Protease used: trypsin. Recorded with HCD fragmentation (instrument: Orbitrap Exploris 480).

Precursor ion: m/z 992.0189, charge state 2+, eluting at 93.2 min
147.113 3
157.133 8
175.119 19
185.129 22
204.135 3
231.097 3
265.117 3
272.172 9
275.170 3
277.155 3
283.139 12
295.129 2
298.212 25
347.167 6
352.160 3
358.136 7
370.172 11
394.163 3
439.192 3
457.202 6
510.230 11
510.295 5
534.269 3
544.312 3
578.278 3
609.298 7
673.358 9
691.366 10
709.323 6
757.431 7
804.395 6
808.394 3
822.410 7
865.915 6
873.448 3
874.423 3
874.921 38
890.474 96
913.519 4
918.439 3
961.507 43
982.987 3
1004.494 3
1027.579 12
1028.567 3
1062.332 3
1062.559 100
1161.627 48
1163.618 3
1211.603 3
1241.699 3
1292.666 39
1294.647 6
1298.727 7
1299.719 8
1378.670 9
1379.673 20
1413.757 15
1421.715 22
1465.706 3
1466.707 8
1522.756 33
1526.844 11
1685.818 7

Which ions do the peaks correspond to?
157.133 a2, 175.119 y1, 185.129 b2, 231.097 int(TE), 265.117 int(YT), 277.155 int(LY), 298.212 b3, 347.167 y3, 394.163 int(YTE), 510.230 y4, 544.312 b5-H2O, 609.298 y5, 673.358 b6-H2O, 691.366 b6, 804.395 b7-H2O, 822.410 b7, 873.448 y8-NH3, 890.474 y8, 961.507 y9, 1062.559 y10, 1161.627 y11, 1292.666 y12, 1421.715 y13, 1522.756 y14, 1685.818 y15

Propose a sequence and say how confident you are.
ALLYTEMVTAPALVYGDR (0.99)
Probably mixed in: GGDGAVIDGTINGVAMGLIPR, charge 2, m/z 992.02; its peaks: 272.172 y2, 358.136 b5, 457.202 b6, 1027.579 y10, 1241.699 y12, 1298.727 y13, 1413.757 y14, 1526.844 y15